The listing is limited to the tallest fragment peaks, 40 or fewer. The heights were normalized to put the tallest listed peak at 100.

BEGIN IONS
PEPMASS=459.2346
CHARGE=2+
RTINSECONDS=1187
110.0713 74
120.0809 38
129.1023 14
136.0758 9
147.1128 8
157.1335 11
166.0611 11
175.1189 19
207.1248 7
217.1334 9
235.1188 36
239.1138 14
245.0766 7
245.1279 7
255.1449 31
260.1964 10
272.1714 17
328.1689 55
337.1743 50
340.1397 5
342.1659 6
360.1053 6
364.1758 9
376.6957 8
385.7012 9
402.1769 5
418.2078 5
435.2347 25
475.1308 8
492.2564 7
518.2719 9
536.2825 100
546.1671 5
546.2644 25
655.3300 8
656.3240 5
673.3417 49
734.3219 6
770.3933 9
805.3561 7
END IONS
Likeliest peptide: FPHTYPR (prob. 99%)
Mass error: -1.0 ppm
Backbone bonds with an ion: 6 of 6
Residues the ladder does not order: none
Peaks accounted for: 175.1189 -> y1 | 272.1714 -> y2 | 435.2347 -> y3 | 536.2825 -> y4 | 673.3417 -> y5 | 337.1743 -> y5++ | 770.3933 -> y6 | 385.7012 -> y6++ | 245.1279 -> b2 | 255.1449 -> y2-NH3 | 418.2078 -> y3-NH3 | 518.2719 -> y4-H2O | 655.3300 -> y5-H2O | 328.1689 -> y5-H2O++ | 376.6957 -> y6-H2O++ | 364.1758 -> b3-H2O | 217.1334 -> a2 | 207.1248 -> internal PH-CO | 235.1188 -> internal PH | 239.1138 -> internal HT | 402.1769 -> internal HTY | 110.0713 -> H immonium | 120.0809 -> F immonium | 136.0758 -> Y immonium

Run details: Recorded for this sample: run type: standard. Fragmentation = HCD. These are synthetic peptides, not a digest.